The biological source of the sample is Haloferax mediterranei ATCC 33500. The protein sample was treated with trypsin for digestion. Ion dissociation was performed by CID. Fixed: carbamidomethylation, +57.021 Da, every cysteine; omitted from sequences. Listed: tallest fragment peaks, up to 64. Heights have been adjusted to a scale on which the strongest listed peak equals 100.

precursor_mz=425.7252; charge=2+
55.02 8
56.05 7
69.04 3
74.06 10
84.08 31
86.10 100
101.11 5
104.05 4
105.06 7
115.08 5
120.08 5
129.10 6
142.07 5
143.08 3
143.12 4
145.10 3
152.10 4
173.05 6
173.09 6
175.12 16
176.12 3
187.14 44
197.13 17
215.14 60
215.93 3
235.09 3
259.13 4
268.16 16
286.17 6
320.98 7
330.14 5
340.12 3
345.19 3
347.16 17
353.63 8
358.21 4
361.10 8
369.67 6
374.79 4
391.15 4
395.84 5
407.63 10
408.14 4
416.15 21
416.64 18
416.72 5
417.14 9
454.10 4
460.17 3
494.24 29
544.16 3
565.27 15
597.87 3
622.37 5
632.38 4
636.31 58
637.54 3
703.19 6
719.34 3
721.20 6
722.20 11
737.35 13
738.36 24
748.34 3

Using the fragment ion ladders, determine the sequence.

With a charge of 2+, the precursor at m/z 425.7252 amounts to 849.436 Da as a neutral molecule.

y series read C-terminus first; origin at water plus a proton (19.018):
y1 175.12: +156.10 = R
y3 347.16: +172.04 = possibly D + G (order not shown)
y4 494.24: +147.08 = F
y5 565.27: +71.03 = A
y6 636.31: +71.04 = A
y7 737.35: +101.04 = T
The whole peptide (MH+) lies 113.09 above the last y ion, matching L/I

b-ion ladder, read starting at the N-terminus, from a single proton (1.007):
b2 215.14: +214.13 = possibly L/I + T (order not shown)
b3 286.17: +71.03 = A

Result: LTAAF<172.04>R, incomplete where a mass is shown. L = Leu or Ile.

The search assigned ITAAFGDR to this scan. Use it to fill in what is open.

GD accounts for the 172.04 gap (calc. 172.048).
Its calculated mass is 849.434 Da, and the precursor gives 849.436.

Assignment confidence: very strong
Peak annotations: {"immonium L/I": 86.10, "int. AA-CO": 115.08, "immonium F": 120.08, "int. AA": 143.08, "int. GD": 173.05, "int. TA": 173.09, "y1": 175.12, "a2": 187.14, "b2-H2O": 197.13, "b2": 215.14, "b3-H2O": 268.16, "b3": 286.17, "y3-NH3": 330.14, "y3": 347.16, "prec-H2O 2+": 416.72, "y4": 494.24, "y5": 565.27, "y6": 636.31, "y7-H2O": 719.34, "y7": 737.35}